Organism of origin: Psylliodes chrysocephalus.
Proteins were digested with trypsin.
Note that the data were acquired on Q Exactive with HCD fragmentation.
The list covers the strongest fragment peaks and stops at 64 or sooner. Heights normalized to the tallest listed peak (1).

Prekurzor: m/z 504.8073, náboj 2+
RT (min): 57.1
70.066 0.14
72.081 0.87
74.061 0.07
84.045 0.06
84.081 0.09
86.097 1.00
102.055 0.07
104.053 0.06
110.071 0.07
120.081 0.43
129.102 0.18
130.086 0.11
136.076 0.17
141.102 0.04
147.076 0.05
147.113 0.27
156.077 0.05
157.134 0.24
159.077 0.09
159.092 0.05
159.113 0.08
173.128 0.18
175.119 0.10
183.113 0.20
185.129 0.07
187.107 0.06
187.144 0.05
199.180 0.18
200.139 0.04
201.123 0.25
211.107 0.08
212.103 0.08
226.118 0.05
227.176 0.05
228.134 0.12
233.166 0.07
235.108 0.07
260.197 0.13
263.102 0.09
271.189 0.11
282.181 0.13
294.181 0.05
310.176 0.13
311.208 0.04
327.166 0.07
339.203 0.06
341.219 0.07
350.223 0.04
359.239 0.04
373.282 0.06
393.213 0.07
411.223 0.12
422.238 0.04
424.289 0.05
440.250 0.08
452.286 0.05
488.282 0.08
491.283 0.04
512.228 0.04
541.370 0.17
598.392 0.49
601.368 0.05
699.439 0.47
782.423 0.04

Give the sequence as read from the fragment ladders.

Neutral mass 1007.600 Da (precursor m/z 504.8073, 2+).

Start at 19.018 (water plus a proton) and follow the y series from the C-terminus:
y1 147.113: +128.095 = K
y2 260.197: +113.084 = L/I
y3 373.282: +113.085 = L/I
y5 541.370: +168.088 = possibly A + P
y6 598.392: +57.022 = G
y7 699.439: +101.047 = T
Gap between the last y ion and the whole peptide (MH+): 309.17 = residues not identified by this step

b fragments, read from the N-terminus, starting with one proton (1.007):
b(n) 211.107: +210.100 = residues not identified by this step
b(n) 310.176: +99.069 = V
b(n) 411.223: +101.047 = T

From these steps alone: [gap 210.100]VTG[gap 168.088]LLK. L is written for L/I.

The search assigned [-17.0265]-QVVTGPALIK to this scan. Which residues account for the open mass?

[-17.0265]-QV weighs 210.100, for the gap of 210.100.
PA weighs 168.090, for the gap of 168.088.
Whole peptide: calculated 1007.602 Da, measured 1007.600.

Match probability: 0.99
Identified fragments: [(70.066, "imm. P"), (72.081, "imm. V"), (74.061, "imm. T"), (84.045, "a1+"), (84.081, "imm. K-NH3"), (86.097, "imm. L/I"), (129.102, "y1-H2O+"), (130.086, "y1-NH3+"), (147.113, "y1+"), (157.134, "internal AL-CO"), (159.077, "internal TG"), (173.128, "internal VT-CO"), (183.113, "a2+"), (185.129, "internal AL"), (199.180, "internal LI-CO"), (201.123, "internal VT"), (211.107, "b2+"), (226.118, "internal GPA"), (227.176, "internal LI"), (260.197, "y2+"), (271.189, "y5++"), (282.181, "a3+"), (310.176, "b3+"), (327.166, "internal TGPA"), (339.203, "internal GPAL"), (341.219, "y7-H2O++"), (350.223, "y7++"), (373.282, "y3+"), (393.213, "b4-H2O+"), (411.223, "b4+"), (541.370, "y5+"), (598.392, "y6+"), (699.439, "y7+")]